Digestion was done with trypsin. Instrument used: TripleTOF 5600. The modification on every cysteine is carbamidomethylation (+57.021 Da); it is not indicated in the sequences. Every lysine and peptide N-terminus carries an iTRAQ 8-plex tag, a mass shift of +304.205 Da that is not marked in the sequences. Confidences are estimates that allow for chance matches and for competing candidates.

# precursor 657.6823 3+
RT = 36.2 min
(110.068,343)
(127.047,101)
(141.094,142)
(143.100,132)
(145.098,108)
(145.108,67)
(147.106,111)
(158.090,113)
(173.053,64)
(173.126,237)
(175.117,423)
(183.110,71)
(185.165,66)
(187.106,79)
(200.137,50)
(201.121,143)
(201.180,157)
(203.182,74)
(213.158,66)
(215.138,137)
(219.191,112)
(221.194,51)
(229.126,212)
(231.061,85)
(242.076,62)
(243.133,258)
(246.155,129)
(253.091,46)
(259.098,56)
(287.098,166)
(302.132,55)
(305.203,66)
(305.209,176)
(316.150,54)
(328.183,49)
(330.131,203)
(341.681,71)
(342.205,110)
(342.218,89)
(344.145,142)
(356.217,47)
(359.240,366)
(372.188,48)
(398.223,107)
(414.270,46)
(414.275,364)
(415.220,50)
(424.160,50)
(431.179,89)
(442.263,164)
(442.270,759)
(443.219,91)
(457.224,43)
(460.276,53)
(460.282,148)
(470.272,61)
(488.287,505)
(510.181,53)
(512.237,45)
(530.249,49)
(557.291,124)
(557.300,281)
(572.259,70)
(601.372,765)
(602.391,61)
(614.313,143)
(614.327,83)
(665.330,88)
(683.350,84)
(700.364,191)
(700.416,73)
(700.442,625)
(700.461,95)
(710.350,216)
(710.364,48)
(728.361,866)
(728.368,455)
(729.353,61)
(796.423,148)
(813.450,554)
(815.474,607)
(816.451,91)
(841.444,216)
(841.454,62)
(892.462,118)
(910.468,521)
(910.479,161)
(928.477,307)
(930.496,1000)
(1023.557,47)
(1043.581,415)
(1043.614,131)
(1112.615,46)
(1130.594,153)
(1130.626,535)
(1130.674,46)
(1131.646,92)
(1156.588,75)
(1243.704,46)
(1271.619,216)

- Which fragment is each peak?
  y8 (930.496); b4 (728.361); y5 (601.372); b1 (442.270); y6 (700.442); y7 (815.474); a5 (813.450); b6-H2O (910.468); y4 (488.287); y1 (175.117); y9 (1043.581); y3 (359.240); a1 (414.275); b6 (928.477); b2 (557.300); IE internal (243.133); b5 (841.444); b4-H2O (710.350); b9 (1271.619); y2-NH3 (229.126); DDV internal (330.131); a4 (700.364); N(deam)GN internal (287.098); y10 (1130.594); b3 (614.313); LDD internal (344.145); IE-CO internal (215.138); y2 (246.155); y10-NH3++ (557.291); y1-NH3 (158.090); y6-NH3++ (342.205); y3-NH3 (342.218); SLDD internal (431.179); DD internal (231.061); b8 (1156.588); VI internal (213.158); VI-CO internal (185.165); y4-H2O (470.272); SLD internal (316.150); GNIS internal (372.188); b7-H2O (1023.557); IEI internal (356.217); y11 (1243.704); y10-H2O (1112.615)

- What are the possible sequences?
  1) HN(deam)GNISLDDVIEIAR [98%]

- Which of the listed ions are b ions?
  b1, b2, b3, b4, b5, b6, b8 and b9.